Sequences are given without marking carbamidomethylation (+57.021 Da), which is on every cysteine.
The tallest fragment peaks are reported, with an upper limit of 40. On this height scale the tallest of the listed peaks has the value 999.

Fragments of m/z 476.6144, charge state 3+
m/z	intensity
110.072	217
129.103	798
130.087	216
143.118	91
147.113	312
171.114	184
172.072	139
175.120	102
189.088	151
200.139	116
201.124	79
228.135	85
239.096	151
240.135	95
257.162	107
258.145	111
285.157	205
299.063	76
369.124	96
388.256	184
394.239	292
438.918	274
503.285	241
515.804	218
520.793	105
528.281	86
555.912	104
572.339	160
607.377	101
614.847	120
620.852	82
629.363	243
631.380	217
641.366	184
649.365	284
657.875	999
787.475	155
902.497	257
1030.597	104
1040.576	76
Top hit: LGNLKN(+0.98)GVKDIQK [0.99]
Modified residues: deamidation on N6
Formula: C62H110N18O20
Calculated mass: 1426.8144 Da
Matched intensity: 82%
Protein: cGMP-dependent protein kinase 1 (PRKG1, Q13976)
Protein positions: 603-615
Annotation: y1-H2O = 129.103, y1-NH3 = 130.087, a2 = 143.118, y1 = 147.113, b2 = 171.114, GN internal = 172.072, NL-CO internal = 200.139, NL internal = 228.135, a3 = 257.162, y2-NH3 = 258.145, b3 = 285.157, y3 = 388.256, y7++ = 394.239, y12+++ = 438.918, y4 = 503.285, y9++ = 515.804, b10++ = 520.793, y10++ = 572.339, y11-NH3++ = 620.852, y11++ = 629.363, y5 = 631.380, b6 = 641.366, y12-NH3++ = 649.365, y12++ = 657.875, y7 = 787.475, y8 = 902.497, y9 = 1030.597, b10 = 1040.576

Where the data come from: The sample derives from Homo sapiens. Proteins were subjected to digestion with trypsin. Fragment ions were generated by HCD.